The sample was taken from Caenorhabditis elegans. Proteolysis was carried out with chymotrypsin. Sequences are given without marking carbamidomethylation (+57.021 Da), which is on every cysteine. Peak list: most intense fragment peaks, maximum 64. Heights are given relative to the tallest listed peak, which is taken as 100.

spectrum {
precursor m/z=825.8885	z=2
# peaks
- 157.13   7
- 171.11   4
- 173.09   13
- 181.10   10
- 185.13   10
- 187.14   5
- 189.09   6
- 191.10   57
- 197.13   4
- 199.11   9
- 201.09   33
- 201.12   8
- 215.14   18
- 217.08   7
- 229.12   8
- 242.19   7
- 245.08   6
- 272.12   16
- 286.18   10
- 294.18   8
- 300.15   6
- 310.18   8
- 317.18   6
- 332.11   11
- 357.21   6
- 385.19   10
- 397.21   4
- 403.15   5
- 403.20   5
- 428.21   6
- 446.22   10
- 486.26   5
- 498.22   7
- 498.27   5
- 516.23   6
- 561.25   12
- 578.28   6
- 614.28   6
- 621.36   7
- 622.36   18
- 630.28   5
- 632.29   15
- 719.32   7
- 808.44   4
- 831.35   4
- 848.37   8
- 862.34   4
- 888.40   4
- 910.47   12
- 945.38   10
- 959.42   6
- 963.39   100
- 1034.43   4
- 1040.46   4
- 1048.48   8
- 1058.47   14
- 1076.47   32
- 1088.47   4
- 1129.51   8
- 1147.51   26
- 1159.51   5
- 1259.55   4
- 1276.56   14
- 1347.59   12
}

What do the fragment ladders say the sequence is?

At charge 2+, a precursor m/z of 825.8885 gives a neutral mass of 1649.762 Da.

b series from the N-terminal end, starting value H+ (1.007):
b2 189.09: +188.08 = a gap that may be S + T (this step gives no order)
b3 317.18: +128.09 = K
b4 446.22: +129.04 = E
b5 561.25: +115.03 = D
b6 632.29: +71.04 = A
b7 719.32: +87.03 = S
b8 848.37: +129.05 = E
b9 963.39: +115.02 = D
b10 1076.47: +113.08 = L/I
b11 1147.51: +71.04 = A
b12 1276.56: +129.05 = E
b13 1347.59: +71.03 = A
Step from the last b ion to MH+ less water: 285.17 = an unassigned stretch

Result: <188.08>KEDASEDLAEA<285.17>, incomplete where a mass is shown. L stands for leucine or isoleucine, which have the same mass.

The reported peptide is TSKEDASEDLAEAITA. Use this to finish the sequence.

Gap 188.08 -> TS (188.080)
Gap 285.17 -> ITA (285.169)
Its calculated mass is 1649.763 Da, and the precursor gives 1649.762.

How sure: secure, 99%
Peak assignments: 963.39 [b9], 191.10 [y2], 201.09 [int(AE)], 1076.47 [b10], 1147.51 [b11], 215.14 [int(IT)], 272.12 [int(AEA)], 632.29 [b6], 1058.47 [b10-H2O], 1276.56 [b12], 173.09 [y2-H2O], 561.25 [b5], 1347.59 [b13], 332.11 [int(SED)], 185.13 [int(LA)], 446.22 [b4], 945.38 [b9-H2O], 286.18 [y3-H2O], 1048.48 [a10], 229.12 [int(DL)], 1129.51 [b11-H2O], 201.12 [int(DL-CO)], 848.37 [b8], 217.08 [int(SE)], 157.13 [int(LA-CO)], 719.32 [b7], 189.09 [b2], 357.21 [y4-H2O], 300.15 [b3-NH3], 428.21 [b4-H2O], 614.28 [b6-H2O], 317.18 [b3], 245.08 [int(ED)], 187.14 [int(IT-CO)], 486.26 [y5-H2O], 403.15 [int(EDAS)], 197.13 [int(IT-H2O)]